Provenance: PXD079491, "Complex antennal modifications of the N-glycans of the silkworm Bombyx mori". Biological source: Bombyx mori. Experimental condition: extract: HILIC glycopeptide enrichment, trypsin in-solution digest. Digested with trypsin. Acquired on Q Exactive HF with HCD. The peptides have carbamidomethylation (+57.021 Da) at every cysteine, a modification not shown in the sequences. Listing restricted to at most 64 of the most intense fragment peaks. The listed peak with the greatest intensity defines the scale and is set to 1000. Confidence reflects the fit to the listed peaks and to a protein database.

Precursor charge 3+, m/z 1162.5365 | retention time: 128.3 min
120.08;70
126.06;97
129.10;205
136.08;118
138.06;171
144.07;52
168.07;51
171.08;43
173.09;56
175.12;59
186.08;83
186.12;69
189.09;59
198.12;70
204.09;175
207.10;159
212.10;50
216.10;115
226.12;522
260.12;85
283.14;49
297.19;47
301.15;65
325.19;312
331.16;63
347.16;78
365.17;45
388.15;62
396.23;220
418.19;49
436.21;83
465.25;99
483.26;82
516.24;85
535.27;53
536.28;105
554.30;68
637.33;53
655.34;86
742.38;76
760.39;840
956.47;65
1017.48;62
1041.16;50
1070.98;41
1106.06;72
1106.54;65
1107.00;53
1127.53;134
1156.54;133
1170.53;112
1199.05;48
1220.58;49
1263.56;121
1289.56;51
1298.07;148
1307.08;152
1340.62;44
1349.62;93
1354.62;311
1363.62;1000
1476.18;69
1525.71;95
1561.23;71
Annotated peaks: 207.10: y2+ +TS; 365.17: y4+ +SA; 436.21: y5+ +A; 535.27: y6+ +V; 760.39: y8+ +PQ; 216.10: b2+ +NT; 388.15: b4+ +DG; 516.24: b5+ +K; 956.47: b9+; 1220.58: b11+ +TY; 1070.98: b19++; 1170.53: b21++ +AQ; 1199.05: b22++ +G; 1263.56: b23++ +E; 1307.08: b24++ +S; 1363.62: b25++ +I; 1476.18: b27++ +PQ; 1525.71: b28++ +V; 1561.23: b29++ +A; 189.09: y2-H2O+; 260.12: y3-H2O+; 347.16: y4-H2O+; 418.19: y5-H2O+; 742.38: y8-H2O+; 1298.07: b24-H2O++; 1354.62: b25-H2O++; 1156.54: parent-H2O+++; 173.09: int(AT); 186.12: int(GK); 198.12: int(PQ-CO); 226.12: int(PQ); 301.15: int(DGK); 325.19: int(PQV); 331.16: int(ASAT); 396.23: int(PQVA); 483.26: int(PQVAS); 554.30: int(PQVASA); 120.08: imm(F); 136.08: imm(Y)
Sequence: NTDGKPETITYFADETGYHAQGESIPQVASATS (prob. 0.90)
Calculated monoisotopic mass: 3484.5907 Da
Mass error: -0.9 ppm
Explained intensity: 74%
Bond coverage: 15 of 32
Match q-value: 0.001
Neutral mass: 3484.588 Da
Specificity: one end was not made by the enzyme
Order not shown by the fragments: N1-T2, D3-G4, P6-I9, T10-Y11, F12-H19, A20-Q21, P26-Q27, S30-A31, T32-S33